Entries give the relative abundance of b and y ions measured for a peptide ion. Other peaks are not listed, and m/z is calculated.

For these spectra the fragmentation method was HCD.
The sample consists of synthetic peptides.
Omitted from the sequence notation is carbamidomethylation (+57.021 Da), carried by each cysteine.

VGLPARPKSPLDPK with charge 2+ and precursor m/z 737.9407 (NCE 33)
1231.716,7900 "b12"
1205.700,300 "y11"
1116.689,500 "b11"
906.552,300 "b9"
819.520,300 "b8"
688.406,100 "y13 2+"
616.362,1300 "b12 2+"
603.354,400 "y11 2+"
594.372,400 "b6"
569.329,300 "y5"
359.193,200 "y3"
270.181,200 "b3"
244.166,9999 "y2"
157.097,200 "b2"
147.113,800 "y1"

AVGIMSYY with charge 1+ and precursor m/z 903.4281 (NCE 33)
563.217,600 "y4"
559.291,500 "b6"
472.259,600 "b5"
432.177,800 "y3"
345.145,4799 "y2"
341.218,6201 "b4"
228.134,9999 "b3"
182.081,1100 "y1"
171.113,3798 "b2"

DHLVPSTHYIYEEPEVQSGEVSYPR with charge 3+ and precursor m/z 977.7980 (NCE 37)
1881.886,200 "y16"
1768.802,500 "y15"
1476.697,500 "y13"
1347.654,3100 "y12"
1250.601,500 "y11"
1163.584,200 "b10"
1121.559,1400 "y10"
1050.500,500 "b9"
1022.490,2099 "y9"
894.432,2300 "y8"
887.437,400 "b8"
807.400,1400 "y7"
750.378,600 "y6"
728.349,300 "b12 2+"
621.336,1200 "y5"
525.754,1100 "b9 2+"
522.267,1200 "y4"
511.749,200 "y9 2+"
465.246,2199 "b4"
444.222,1800 "b8 2+"
366.177,7597 "b3"
272.172,1200 "y2"
253.093,9999 "b2"
175.119,500 "y1"

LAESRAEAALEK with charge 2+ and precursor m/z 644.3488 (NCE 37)
1174.606,400 "y11"
1141.585,3501 "b11"
1103.569,600 "y10"
1012.542,5097 "b10"
974.527,400 "y9"
899.458,9999 "b9"
828.421,3401 "b8"
757.384,1800 "b7"
731.393,400 "y7"
587.807,500 "y11 2+"
557.304,700 "b5"
552.288,300 "y10 2+"
531.314,600 "y5"
487.767,900 "y9 2+"
460.277,600 "y4"
450.233,400 "b9 2+"
414.714,900 "b8 2+"
389.239,1000 "y3"
379.196,300 "b7 2+"
314.171,300 "b3"
276.155,2600 "y2"
185.128,1300 "b2"
147.113,4899 "y1"

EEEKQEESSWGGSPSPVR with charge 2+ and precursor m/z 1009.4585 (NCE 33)
1759.825,400 "y16"
1630.782,700 "y15"
1502.687,7201 "y14"
1463.592,200 "b13"
1374.628,9999 "y13"
1245.586,6601 "y12"
1116.543,7997 "y11"
1076.438,300 "b9"
1029.511,4299 "y10"
944.937,500 "y17 2+"
942.479,4099 "y9"
902.374,400 "b7"
880.416,1600 "y16 2+"
815.895,3100 "y15 2+"
773.331,800 "b6"
756.400,6601 "y8"
699.378,1600 "y7"
644.289,1300 "b5"
642.357,1100 "y6"
555.325,3200 "y5"
516.230,700 "b4"
458.272,300 "y4"
388.135,1000 "b3"
371.240,1800 "y3"
259.092,2199 "b2"
175.119,1700 "y1"